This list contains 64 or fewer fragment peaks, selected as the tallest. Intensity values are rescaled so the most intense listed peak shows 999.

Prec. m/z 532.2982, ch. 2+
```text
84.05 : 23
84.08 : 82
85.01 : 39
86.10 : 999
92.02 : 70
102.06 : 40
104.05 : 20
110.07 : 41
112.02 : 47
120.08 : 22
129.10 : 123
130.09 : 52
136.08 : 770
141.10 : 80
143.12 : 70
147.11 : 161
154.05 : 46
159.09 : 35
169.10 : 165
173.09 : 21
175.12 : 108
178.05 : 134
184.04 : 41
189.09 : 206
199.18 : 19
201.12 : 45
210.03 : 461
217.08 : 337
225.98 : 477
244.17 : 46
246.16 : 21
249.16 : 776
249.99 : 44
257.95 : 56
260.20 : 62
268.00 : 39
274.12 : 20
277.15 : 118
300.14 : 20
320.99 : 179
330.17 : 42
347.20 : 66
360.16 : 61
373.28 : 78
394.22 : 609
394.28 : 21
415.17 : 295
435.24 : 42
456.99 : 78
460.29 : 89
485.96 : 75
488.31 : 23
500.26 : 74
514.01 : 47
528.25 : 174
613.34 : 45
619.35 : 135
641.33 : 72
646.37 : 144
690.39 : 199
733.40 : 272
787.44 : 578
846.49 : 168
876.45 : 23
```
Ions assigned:
m/z 147.11: y1 +K
m/z 260.20: y2 +L
m/z 373.28: y3 +I
m/z 488.31: y4 +D
m/z 619.35: y5 +M
m/z 690.39: y6 +A
m/z 787.44: y7 +P
m/z 394.22: y7++
m/z 277.15: b2 +IY
m/z 129.10: y1-H2O
m/z 130.09: y1-NH3
m/z 249.16: a2
m/z 141.10: internal PA-CO
m/z 169.10: internal PA
m/z 300.14: internal PAM
m/z 360.16: internal MDI
m/z 415.17: internal PAMD
m/z 528.25: internal PAMDI
m/z 641.33: internal PAMDIL
m/z 84.08: imm K-NH3
m/z 86.10: imm L/I
m/z 104.05: imm M
m/z 136.08: imm Y
Best hit: IYPAMDILK (confidence 99%)
Modifications: none | Molecular formula: C50H82N10O13S | Cleavages seen: 7 of 8 | Observed mass: 1062.582 Da | Order taken from the database: I1-Y2

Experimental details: Proteins were subjected to digestion with trypsin. Spectrometer: Q Exactive.